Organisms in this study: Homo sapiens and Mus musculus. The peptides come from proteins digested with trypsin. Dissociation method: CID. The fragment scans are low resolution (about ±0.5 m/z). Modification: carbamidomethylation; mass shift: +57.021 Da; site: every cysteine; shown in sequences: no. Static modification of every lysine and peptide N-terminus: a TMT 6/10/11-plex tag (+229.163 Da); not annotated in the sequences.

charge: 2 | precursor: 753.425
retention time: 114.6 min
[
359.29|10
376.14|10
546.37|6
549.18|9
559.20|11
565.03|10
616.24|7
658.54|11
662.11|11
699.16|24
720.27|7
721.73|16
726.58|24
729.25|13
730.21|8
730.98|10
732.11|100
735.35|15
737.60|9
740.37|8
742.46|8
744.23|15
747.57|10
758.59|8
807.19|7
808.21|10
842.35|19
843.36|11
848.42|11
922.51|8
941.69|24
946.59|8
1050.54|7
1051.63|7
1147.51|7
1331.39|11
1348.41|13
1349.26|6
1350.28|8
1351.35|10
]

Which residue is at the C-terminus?
Arginine (R)

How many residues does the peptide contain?
Length: 12 residues.

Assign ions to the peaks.
359.29	b1+
559.20	b3+
565.03	y5+
729.25	b5+
730.21	b5+ iso1
744.23	parent-H2O++
842.35	b6+
843.36	b6+ iso1
848.42	y8+
941.69	b7+
1147.51	y11+
1331.39	b11+

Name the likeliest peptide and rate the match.
ESLVALVSTSDR
Probability correct: 98%
Close rivals: none found

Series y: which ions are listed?
y5, y8 and y11.